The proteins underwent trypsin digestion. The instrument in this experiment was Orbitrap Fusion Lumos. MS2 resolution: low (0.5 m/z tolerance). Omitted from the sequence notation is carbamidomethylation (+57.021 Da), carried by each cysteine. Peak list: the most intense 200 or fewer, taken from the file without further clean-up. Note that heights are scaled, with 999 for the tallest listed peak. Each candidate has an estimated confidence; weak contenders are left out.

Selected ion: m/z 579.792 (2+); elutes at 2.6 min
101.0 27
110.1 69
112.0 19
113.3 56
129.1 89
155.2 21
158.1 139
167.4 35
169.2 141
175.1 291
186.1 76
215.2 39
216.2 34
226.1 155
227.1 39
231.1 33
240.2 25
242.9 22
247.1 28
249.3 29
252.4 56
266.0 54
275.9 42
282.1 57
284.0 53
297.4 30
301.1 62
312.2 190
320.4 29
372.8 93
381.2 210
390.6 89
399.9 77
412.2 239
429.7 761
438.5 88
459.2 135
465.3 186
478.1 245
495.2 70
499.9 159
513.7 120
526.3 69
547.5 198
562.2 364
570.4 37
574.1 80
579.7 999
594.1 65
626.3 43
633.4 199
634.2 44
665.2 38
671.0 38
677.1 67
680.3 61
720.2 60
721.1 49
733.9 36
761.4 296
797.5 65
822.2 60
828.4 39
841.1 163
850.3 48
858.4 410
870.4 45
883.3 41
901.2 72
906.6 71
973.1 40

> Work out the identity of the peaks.
y1 at 175.1, y2 at 312.2, y4 at 562.2, y5 at 633.4, y6 at 761.4, y7 at 858.4, y7 2+ at 429.7, b2 at 186.1, b3 at 301.1, b5 at 526.3, b3-NH3 at 284.0, a2 or y1-NH3 at 158.1, y6 2+ or b4-NH3 at 381.2, Imm-H at 110.1

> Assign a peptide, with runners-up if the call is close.
GQDPQAHIHR
Estimated confidence: almost certain

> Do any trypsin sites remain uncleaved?
None.

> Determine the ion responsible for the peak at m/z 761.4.
The ion at m/z 761.4 is y6, corresponding to the last 6 residues (QAHIHR), charge 1+.

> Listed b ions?
b2, b3 and b5.

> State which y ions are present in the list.
y1, y2, y4, y5, y6 and y7.